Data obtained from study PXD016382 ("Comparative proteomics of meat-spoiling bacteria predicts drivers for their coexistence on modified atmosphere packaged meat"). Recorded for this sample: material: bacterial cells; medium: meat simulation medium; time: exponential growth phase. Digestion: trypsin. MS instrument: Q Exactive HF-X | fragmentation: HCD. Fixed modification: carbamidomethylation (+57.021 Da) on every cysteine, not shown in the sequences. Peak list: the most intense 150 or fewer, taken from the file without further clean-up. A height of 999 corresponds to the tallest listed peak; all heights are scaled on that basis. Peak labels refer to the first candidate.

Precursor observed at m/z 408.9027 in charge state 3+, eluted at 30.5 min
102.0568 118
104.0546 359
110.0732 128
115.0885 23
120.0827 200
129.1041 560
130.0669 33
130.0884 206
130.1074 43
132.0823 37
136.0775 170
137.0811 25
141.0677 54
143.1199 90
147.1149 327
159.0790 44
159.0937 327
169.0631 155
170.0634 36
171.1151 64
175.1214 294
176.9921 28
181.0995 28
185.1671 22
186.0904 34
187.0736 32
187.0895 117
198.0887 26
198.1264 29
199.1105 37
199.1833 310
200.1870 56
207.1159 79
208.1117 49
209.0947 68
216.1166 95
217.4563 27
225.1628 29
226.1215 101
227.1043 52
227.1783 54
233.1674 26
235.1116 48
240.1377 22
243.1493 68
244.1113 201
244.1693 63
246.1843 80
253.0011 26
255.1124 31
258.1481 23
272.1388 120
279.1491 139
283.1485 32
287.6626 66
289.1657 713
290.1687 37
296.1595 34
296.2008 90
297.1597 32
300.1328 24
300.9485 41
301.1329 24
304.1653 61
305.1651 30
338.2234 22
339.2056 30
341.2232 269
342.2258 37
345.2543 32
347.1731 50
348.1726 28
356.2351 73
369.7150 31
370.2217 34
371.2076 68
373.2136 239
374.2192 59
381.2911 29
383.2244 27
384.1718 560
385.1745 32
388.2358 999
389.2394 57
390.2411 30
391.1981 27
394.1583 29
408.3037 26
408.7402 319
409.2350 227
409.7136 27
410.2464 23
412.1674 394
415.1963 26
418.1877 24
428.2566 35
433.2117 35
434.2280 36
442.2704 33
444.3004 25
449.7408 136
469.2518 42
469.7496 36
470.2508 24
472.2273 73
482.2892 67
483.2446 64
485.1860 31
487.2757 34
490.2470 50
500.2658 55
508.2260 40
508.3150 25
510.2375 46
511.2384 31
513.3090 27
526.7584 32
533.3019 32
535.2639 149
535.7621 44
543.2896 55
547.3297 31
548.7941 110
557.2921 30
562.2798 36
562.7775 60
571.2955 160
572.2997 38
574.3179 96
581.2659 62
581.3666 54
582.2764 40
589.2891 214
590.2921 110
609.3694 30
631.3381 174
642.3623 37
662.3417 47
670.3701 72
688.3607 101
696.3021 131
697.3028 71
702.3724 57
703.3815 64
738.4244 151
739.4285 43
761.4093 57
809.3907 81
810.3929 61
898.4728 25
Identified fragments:
imm(M): 104.0546
y(1)-H2O: 129.1041
y(1)-NH3: 130.0884
y(1)-H2O+i: 130.1074
y(1): 147.1149
y(3)^2: 171.1151
y(2): 244.1693
y(3): 341.2232
y(3)+i: 342.2258
y(7)^2: 369.7150
b(8)-NH3^2: 434.2280
y(4): 442.2704
b(4): 487.2757
y(5): 513.3090
y(10)^2: 547.3297
y(7): 738.4244
y(7)+i: 739.4285
Putative peptide: MNKLPQATPPK
Assignment confidence: fairly high, 90%
Theoretical neutral mass: 1223.6696 Da
Precursor mass error: +13.6 ppm
Observed mass: 1223.686 Da
Order not shown by the fragments: N2-L4, P5-Q6
Likely interfering peptide: VADKIDAYGDR [z=3] - y(1) 175.1214, y(3) 347.1731, y(4) 510.2375, y(6) 696.3021, y(7) 809.3907